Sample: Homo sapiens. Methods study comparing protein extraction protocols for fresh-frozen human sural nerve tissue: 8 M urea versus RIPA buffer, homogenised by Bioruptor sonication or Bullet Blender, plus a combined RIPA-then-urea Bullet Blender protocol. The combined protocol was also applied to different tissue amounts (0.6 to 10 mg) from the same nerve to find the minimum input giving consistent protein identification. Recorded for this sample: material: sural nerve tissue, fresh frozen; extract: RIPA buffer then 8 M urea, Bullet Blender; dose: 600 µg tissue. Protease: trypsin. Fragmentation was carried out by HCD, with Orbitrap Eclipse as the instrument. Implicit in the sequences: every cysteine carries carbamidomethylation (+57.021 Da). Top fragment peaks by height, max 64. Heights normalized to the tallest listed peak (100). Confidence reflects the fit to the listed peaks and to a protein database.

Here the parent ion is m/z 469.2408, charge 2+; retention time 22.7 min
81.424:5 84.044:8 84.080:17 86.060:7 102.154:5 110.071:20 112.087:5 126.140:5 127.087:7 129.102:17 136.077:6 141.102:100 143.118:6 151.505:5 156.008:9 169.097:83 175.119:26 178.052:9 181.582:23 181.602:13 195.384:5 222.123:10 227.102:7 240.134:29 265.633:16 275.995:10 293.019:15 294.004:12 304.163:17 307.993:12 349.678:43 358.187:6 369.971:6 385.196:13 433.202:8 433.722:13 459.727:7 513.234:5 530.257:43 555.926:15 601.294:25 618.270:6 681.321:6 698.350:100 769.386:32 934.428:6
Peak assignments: 84.04: immonium E-H2O, 112.09: immonium R-NH3, 141.10: a(2), 169.10: b(2), 175.12: y(1), 222.12: b(3)-H2O, 227.10: int(PE), 240.13: b(3), 265.63: y(4)++, 304.16: y(2), 349.68: y(6)++, 385.20: y(7)++, 433.20: y(3), 433.72: y(8)++, 513.23: y(4)-NH3, 530.26: y(4), 601.29: y(5), 681.32: y(6)-NH3, 698.35: y(6), 769.39: y(7)
Best candidate: APAPAPEER (confidence 0.99)
Modifications: none
Formula: C40H64N12O14
Monoisotopic mass: 936.4665 Da
Explained intensity: 70%
Bond coverage: 8 of 8
Protein match: Adipocyte enhancer-binding protein 1 (AEBP1, Q8IUX7)
Measured neutral mass: 936.467 Da
Residues whose order the peaks leave open: none